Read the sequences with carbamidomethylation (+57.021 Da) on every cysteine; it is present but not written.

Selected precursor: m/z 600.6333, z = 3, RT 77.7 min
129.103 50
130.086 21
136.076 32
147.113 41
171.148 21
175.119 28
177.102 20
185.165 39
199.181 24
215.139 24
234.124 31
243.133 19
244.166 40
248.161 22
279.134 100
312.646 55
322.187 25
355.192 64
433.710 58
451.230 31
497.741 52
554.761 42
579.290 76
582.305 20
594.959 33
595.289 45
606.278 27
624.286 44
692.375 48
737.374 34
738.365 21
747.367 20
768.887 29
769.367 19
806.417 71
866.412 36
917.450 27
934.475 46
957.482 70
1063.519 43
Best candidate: HRDQSIEQNLQEFR, near certain, 99%
Calculated mass: 1798.8711 Da
Explained intensity: 56%
Bonds covered: 9 of 13
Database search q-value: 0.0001
Source protein: Glutamine--tRNA ligase (GLN4, P13188)
Residues: 374-387
Measured neutral mass: 1798.878 Da
Ions assigned: 175.119 is y1 +R | 322.187 is y2 +F | 451.230 is y3 +E | 579.290 is y4 +Q | 692.375 is y5 +L | 806.417 is y6 +N | 934.475 is y7 +Q | 1063.519 is y8 +E | 624.286 is b5 | 312.646 is b5(2+) | 737.374 is b6 +I | 866.412 is b7 +E | 433.710 is b7(2+) | 497.741 is b8(2+) +Q | 554.761 is b9(2+) +N | 917.450 is y7-NH3 | 606.278 is b5-H2O | 594.959 is precursor-NH3(3+) | 215.139 is internal-IE-CO | 243.133 is internal-IE | 595.289 is precursor-NH3(3+) 13C

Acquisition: Sample from Saccharomyces cerevisiae. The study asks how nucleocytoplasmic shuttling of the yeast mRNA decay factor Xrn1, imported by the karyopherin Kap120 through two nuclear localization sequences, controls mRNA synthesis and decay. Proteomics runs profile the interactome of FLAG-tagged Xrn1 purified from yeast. Recorded for this sample: treatment: anti-FLAG pull-down (bait Xrn1-FLAG); extract: SDS-PAGE in-gel tryptic digest. The protease here was trypsin. Acquired on Q Exactive with HCD.